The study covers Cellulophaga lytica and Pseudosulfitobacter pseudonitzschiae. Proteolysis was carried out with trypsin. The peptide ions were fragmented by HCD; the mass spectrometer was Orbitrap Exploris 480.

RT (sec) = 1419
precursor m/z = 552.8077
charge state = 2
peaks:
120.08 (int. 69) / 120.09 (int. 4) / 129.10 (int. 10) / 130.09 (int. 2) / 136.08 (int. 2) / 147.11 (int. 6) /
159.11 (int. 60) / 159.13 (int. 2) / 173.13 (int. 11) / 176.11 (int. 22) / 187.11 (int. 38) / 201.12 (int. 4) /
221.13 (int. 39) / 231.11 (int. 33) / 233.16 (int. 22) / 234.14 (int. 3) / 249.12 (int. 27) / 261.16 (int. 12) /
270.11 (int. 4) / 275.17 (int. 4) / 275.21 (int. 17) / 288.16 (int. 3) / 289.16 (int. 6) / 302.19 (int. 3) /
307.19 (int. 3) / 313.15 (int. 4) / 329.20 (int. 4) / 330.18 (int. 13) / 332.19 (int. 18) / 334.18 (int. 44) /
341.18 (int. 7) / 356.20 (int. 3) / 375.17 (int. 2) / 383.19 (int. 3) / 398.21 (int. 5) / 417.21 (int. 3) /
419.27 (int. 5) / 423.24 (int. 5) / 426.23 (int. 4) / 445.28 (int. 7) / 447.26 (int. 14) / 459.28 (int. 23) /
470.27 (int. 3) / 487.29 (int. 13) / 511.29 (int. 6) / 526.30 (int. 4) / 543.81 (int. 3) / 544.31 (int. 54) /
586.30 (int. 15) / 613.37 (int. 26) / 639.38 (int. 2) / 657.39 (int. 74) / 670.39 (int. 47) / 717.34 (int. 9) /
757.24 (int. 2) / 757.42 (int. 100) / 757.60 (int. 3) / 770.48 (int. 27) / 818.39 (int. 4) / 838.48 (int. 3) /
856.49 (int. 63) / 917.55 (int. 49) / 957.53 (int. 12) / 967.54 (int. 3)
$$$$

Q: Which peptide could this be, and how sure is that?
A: FTVSGPAIGGAK
Match probability: 0.99

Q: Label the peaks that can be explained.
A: 120.08: imm F | 129.10: y1-H2O+ | 130.09: y1-NH3+ | 147.11: y1+ | 201.12: y2-NH3+ | 221.13: a2+ | 231.11: b2-H2O+ | 249.12: b2+ | 275.17: y3+ | 307.19: y7++ | 313.15: int SGPA | 330.18: b3-H2O+ | 332.19: y4+ | 341.18: int VSGP | 417.21: b4-H2O+ | 445.28: y5+ | 470.27: y11-H2O++ | 543.81: prec-H2O++ | 613.37: y7+ | 670.39: y8+ | 757.42: y9+ | 838.48: y10-H2O+ | 856.49: y10+ | 957.53: y11+
Further peaks fit a co-eluting peptide: SVFIIGPDKK (2+), giving 187.11: b2+ | 275.21: y2+ | 334.18: b3+ | 447.26: b4+ | 487.29: y4+ | 544.31: y5+ | 657.39: y6+ | 770.48: y7+ | 917.55: y8+